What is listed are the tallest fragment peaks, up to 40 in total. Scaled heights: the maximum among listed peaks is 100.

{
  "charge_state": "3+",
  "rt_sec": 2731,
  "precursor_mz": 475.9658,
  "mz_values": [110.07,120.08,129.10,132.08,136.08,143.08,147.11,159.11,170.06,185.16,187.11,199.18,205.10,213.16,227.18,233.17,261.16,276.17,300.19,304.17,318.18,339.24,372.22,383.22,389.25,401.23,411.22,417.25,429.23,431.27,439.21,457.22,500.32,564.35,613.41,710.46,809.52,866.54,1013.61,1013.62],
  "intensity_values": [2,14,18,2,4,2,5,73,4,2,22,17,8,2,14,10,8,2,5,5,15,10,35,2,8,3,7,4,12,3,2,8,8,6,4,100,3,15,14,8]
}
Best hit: SVILFGVPLKPGAK
Conf.: 99%
Also possible: nothing close
Formula: C69H116N16O16
Calculated mass: 1424.8755 Da
Mass error: +0.0 ppm
Matched intensity: 86%
Cleavages seen: 10 of 13
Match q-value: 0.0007
Observed mass: 1424.876 Da
Peak identities: 147.11 y1+, 372.22 y4+, 500.32 y5+, 613.41 y6+, 710.46 y7+, 809.52 y8+, 866.54 y9+, 1013.61 y10+, 187.11 b2+, 300.19 b3+, 129.10 y1-H2O+, 159.11 a2+, 185.16 internal VI-CO, 199.18 internal IL-CO, 205.10 internal FG, 213.16 internal VI, 227.18 internal IL, 233.17 internal LF-CO, 261.16 internal LF, 304.17 internal FGV, 318.18 internal LFG, 339.24 internal PLK, 417.25 internal LFGV, 564.35 internal PLKPGA, 120.08 imm. F

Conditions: Proteins were proteolysed with trypsin.